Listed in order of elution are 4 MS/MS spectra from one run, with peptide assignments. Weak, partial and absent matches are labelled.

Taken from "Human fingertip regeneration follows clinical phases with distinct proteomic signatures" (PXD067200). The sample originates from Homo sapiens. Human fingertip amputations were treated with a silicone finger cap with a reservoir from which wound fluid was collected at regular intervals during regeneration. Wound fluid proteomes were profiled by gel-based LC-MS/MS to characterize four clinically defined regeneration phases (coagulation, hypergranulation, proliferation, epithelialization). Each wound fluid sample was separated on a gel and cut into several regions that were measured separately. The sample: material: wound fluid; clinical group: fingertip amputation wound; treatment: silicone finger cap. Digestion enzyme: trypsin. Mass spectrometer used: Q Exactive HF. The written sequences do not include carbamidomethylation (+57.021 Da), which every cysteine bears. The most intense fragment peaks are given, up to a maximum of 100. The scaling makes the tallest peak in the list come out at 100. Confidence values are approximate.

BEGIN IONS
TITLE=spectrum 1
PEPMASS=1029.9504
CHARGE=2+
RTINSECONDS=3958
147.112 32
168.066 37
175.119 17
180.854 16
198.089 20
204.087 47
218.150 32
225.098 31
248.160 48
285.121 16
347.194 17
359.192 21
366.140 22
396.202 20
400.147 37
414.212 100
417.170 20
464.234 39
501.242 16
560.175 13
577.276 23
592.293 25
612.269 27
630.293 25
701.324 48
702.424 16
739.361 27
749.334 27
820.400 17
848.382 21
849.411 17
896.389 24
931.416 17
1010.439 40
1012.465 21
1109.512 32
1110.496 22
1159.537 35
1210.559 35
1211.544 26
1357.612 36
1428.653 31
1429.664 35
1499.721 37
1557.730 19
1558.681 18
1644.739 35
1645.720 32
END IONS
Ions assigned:
ion	m/z
y1	147.11
b2	198.09
y2	248.16
b3	285.12
y3-H2O	359.19
b4	400.15
y4	464.23
b5	560.18
y5	592.29
y6	739.36
y15++	931.42
y8	1012.47
y9	1159.54
y12	1499.72
Candidate sequences:
  (+26.02)-NGSDCPDKFCLFQSETK: 0.90

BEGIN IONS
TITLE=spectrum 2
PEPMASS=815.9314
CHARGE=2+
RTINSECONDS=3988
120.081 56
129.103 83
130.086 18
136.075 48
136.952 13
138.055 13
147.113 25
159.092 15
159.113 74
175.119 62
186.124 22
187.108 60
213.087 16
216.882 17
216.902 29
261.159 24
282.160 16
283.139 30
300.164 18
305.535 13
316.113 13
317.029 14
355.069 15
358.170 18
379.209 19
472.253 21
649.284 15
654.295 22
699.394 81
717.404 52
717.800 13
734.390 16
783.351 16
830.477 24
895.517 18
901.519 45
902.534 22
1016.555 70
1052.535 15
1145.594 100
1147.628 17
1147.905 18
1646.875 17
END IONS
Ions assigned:
ion	m/z
immonium W	159.09
a2	159.11
y1	175.12
GK internal	186.12
b2	187.11
b3-H2O	283.14
NGK internal	300.16
EDA internal	316.11
b4	358.17
y5	717.40
b8-H2O	783.35
y6	830.48
y7	901.52
y8	1016.56
y9	1145.59
Candidate sequences:
  SVNGKEDAIW(+15.99)NLLR: 0.70

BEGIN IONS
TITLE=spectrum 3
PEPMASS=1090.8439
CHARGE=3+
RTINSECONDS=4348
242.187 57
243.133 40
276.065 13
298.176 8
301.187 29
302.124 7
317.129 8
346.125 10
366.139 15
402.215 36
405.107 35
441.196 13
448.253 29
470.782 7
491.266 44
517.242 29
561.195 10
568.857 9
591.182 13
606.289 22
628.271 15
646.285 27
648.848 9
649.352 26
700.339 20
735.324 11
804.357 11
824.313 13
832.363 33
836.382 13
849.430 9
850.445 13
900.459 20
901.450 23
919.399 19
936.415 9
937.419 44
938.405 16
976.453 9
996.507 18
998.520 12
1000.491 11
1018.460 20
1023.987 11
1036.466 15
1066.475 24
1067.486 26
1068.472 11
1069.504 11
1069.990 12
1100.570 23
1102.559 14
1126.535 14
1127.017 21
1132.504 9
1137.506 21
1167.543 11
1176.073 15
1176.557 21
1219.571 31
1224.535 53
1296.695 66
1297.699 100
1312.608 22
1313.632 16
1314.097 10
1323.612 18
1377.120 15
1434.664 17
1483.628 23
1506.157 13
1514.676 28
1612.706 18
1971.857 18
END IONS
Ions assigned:
ion	m/z
b2	242.19
IE internal	243.13
CD internal	276.07
TED internal	346.13
b3	402.22
CDE internal	405.11
y4	491.27
b4	517.24
CDEW internal	591.18
y5	606.29
b5-H2O	628.27
b5	646.29
y6	735.32
b6	832.36
y7	836.38
b7	919.40
y8	937.42
b8	1018.46
b17++	1023.99
y9	1066.48
b18++	1067.49
y19++	1069.99
y20++	1127.02
b9	1132.50
y10	1137.51
b20++	1167.54
y21++	1176.56
y11	1224.54
y12	1323.61
y13	1483.63
y26-H2O++	1506.16
y14	1612.71
Candidate sequences:
  LKCDEWSVNSVGK(+42.01)IECVSAETTEDCIAK: 0.25

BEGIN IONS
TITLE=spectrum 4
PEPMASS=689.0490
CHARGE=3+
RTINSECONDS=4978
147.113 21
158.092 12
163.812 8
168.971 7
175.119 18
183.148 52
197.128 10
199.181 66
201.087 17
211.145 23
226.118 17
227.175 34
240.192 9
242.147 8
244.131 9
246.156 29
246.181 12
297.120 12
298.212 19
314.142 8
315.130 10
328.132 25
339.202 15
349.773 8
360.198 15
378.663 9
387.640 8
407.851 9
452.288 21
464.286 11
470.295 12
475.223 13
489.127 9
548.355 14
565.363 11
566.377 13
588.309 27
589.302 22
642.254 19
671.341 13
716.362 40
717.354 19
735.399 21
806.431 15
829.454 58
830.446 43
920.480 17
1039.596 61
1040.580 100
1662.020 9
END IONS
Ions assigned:
ion	m/z
y1-NH3	158.09
y1	175.12
PI-CO internal	183.15
a2	199.18
PI internal	211.15
QP internal	226.12
b2	227.18
LQ internal	242.15
AAT internal	244.13
y2	246.16
b3	298.21
N(+0.98)AQ internal	315.13
QPI internal	339.20
y3	360.20
b5-H2O	452.29
b5	470.30
y4	475.22
y5	588.31
y6	716.36
y7	829.45
y9	1039.60
Candidate sequences:
  IIAATIEN(+0.98)AQPILQIDNAR: 0.70
  IIAATIENAQ(+0.98)PILQIDNAR: 0.20
  IIAATIENAQPILQ(+0.98)IDNAR: 0.05
Too few site-determining ions to place the modification firmly.